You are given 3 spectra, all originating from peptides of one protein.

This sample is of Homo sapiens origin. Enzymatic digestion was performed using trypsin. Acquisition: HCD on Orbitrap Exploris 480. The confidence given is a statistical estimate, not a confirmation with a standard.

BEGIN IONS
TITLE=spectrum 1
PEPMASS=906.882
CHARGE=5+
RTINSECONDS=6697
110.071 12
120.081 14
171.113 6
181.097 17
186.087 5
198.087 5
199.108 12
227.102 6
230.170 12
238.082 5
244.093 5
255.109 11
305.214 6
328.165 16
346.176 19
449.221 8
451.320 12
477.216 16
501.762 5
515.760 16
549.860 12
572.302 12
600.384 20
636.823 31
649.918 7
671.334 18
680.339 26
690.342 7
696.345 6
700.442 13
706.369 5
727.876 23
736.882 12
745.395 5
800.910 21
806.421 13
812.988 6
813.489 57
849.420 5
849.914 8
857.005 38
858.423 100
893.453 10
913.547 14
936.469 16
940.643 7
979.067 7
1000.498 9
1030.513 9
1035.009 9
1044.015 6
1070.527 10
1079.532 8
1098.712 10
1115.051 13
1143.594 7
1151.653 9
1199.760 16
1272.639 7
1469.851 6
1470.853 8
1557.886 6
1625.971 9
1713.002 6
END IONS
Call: [TMTpro]-GISEDSHLESLQDVGQSAAPTFMISPETVTGTGK[TMTpro]K[TMTpro]
Reliability: 99%
Assignments: imm(H) = 110.071, imm(F) = 120.081, PT-CO internal = 171.113, PT-H2O internal = 181.097, GQ internal = 186.087, PT internal = 199.108, PE internal = 227.102, QD internal = 244.093, cleaved tag = 305.214, PTF-H2O internal = 328.165, PTF internal = 346.176, y1 = 451.320, PTFM internal = 477.216, b7²⁺ = 515.760, y5²⁺ = 549.860, b8²⁺ = 572.302, y6²⁺ = 600.384, b9²⁺ = 636.823, y7²⁺ = 649.918, b10-H2O²⁺ = 671.334, b10²⁺ = 680.339, y8²⁺ = 700.442, b11-H2O²⁺ = 727.876, b11²⁺ = 736.882, b12²⁺ = 800.910, b5 = 806.421, y10²⁺ = 813.489, b13-H2O²⁺ = 849.420, b13-NH3²⁺ = 849.914, y11²⁺ = 857.005, b13²⁺ = 858.423, b6 = 893.453, y12²⁺ = 913.547, b15²⁺ = 936.469, y3 = 940.643, y13²⁺ = 979.067, b16²⁺ = 1000.498, b7 = 1030.513, b17-H2O²⁺ = 1035.009, b17²⁺ = 1044.015, b18-H2O²⁺ = 1070.527, b18²⁺ = 1079.532, y5 = 1098.712, b19²⁺ = 1115.051, b8 = 1143.594, y16²⁺ = 1151.653, y6 = 1199.760, b9 = 1272.639, y10 = 1625.971, y11 = 1713.002

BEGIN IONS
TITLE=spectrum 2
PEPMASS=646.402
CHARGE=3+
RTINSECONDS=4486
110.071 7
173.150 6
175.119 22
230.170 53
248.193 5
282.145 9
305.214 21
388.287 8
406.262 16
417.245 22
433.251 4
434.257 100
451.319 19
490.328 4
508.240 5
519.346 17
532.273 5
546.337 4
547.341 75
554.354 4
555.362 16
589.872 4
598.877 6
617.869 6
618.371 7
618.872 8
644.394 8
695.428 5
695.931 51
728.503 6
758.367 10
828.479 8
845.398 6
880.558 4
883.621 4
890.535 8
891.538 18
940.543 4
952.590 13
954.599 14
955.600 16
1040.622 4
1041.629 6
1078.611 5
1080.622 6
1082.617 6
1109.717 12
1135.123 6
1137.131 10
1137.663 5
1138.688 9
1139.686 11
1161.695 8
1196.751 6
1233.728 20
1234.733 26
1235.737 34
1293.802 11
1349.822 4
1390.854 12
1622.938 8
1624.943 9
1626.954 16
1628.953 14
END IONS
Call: [TMTpro]-ELPPSPEK[TMTpro]K[TMTpro]
Reliability: 99%
Assignments: PPS internal = 282.145, cleaved tag = 305.214, a1 = 406.262, b1 = 434.257, y1 = 451.319, PPSPE internal = 508.240, a2 = 519.346, b2 = 547.341, y4²⁺ = 555.362, y5-H2O²⁺ = 589.872, y5²⁺ = 598.877, b3 = 644.394, y7²⁺ = 695.931, b5 = 828.479, y2 = 883.621, PPSPEK[TMTpro] internal = 940.543, y4 = 1109.717, y5 = 1196.751, y6 = 1293.802, y7 = 1390.854

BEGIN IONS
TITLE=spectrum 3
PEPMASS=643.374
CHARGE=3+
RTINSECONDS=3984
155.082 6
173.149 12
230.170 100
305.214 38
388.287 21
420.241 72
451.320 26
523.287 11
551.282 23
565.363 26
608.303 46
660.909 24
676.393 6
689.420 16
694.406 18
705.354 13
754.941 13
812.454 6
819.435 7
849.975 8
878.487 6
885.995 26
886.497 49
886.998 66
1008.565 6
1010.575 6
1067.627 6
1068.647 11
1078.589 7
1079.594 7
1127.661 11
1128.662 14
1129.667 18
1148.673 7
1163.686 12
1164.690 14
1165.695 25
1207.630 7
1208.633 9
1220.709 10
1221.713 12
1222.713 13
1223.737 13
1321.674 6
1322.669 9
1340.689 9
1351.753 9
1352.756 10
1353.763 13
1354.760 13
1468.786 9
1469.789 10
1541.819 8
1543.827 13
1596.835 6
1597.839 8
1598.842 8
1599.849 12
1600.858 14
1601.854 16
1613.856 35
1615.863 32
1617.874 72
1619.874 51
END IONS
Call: [TMTpro]-DMGPPK[TMTpro]ENK[TMTpro]
Reliability: 99%
Assignments: cleaved tag = 305.214, b1 = 420.241, y1 = 451.320, a2 = 523.287, b2 = 551.282, y2 = 565.363, b3 = 608.303, y6²⁺ = 660.909, y3-H2O = 676.393, y7²⁺ = 689.420, y3 = 694.406, b4 = 705.354, y8²⁺ = 754.941

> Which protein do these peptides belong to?
Microtubule-associated protein 4 (MAP4, P27816).

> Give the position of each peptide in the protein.
DMGPPKENK (369-377), GISEDSHLESLQDVGQSAAPTFMISPETVTGTGKK (600-634), ELPPSPEKK (692-700).

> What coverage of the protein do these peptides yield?
53 of 1152 amino acid residues (5%).